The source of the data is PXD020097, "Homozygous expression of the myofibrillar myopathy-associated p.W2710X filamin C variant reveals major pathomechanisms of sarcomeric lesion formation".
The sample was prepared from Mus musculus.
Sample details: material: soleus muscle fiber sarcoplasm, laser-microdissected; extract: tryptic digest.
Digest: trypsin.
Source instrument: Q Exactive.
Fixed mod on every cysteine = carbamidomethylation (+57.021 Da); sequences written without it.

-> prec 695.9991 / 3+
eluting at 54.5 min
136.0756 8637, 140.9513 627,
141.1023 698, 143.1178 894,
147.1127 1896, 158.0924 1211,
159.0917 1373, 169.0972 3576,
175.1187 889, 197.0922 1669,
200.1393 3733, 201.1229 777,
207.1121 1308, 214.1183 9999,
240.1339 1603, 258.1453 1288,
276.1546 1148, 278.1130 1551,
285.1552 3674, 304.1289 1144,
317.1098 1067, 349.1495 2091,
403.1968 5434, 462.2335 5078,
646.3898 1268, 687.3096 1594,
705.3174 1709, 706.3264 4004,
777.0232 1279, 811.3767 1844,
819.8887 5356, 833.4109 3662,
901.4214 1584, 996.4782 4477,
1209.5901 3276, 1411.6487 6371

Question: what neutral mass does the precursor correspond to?
It is 2084.975 Da, since (m/z − 1.00728) × 3 gives that value.

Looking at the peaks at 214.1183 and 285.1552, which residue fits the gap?
The gap amounts to 71.0369; the matching residue is alanine (A) at residue mass 71.0371.

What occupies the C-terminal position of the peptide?
Lysine, K.

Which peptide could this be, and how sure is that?
VNAYNLSDNVYKQDWEK (99%)

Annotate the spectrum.
136.0756: Y immonium, 147.1127: y1, 159.0917: W immonium, 197.0922: b2-NH3, 201.1229: internal LS, 214.1183: b2, 258.1453: y2-H2O, 276.1546: y2, 278.1130: internal YN, 285.1552: b3, 317.1098: internal SDN, 349.1495: internal NAY, 462.2335: y3, 687.3096: y5-H2O, 705.3174: y5, 706.3264: y11++, 811.3767: y13-NH3++, 819.8887: y13++, 833.4109: y6, 901.4214: y14++, 996.4782: y7, 1209.5901: y9, 1411.6487: y11